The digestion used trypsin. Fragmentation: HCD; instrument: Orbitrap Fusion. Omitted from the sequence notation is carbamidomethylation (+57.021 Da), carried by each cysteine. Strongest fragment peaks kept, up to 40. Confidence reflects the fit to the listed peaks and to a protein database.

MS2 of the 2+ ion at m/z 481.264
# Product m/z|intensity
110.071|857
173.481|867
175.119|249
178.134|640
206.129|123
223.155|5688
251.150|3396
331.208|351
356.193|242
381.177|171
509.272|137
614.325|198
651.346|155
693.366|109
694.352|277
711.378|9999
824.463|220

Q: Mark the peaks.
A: 175.119 y1 | 331.208 y3 | 614.325 y6 | 711.378 y7 | 356.193 y7(2+) | 824.463 y8 | 251.150 b2 | 693.366 y7-H2O | 694.352 y7-NH3 | 223.155 a2 | 381.177 int(PGPE) | 110.071 H immonium

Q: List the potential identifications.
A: HIPGPEGVR (confidence 99%)

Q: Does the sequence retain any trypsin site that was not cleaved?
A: No, none.